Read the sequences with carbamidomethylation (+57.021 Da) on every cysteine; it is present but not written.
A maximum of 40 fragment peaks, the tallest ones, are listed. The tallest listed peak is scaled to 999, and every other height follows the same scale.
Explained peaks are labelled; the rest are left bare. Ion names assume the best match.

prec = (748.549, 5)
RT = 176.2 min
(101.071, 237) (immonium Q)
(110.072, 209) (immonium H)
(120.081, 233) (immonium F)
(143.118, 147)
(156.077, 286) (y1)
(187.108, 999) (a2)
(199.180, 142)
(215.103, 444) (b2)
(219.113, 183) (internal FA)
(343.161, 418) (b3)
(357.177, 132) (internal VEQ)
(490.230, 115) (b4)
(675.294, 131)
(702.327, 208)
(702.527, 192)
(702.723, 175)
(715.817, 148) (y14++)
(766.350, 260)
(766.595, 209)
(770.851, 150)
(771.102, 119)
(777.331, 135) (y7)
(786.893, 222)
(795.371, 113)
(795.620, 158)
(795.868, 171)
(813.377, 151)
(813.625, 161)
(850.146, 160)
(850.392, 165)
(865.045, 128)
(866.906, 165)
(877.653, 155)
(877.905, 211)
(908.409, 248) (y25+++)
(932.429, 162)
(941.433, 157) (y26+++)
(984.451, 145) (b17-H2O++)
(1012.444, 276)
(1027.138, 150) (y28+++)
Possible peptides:
* DVQFAVEQVLQEEHFDASHVALMGGSHGGFISCH, 90%
Protein match: Acylamino-acid-releasing enzyme (APEH, P13798) | Location: 562-595

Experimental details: Biological source: Homo sapiens. Conditions of this sample: material: prostate tissue, FFPE radical prostatectomy; extract: whole cell protein extract, FASP digest; method: super-SILAC spike-in, SAX fractionation, Q Exactive. Ions fragmented via HCD.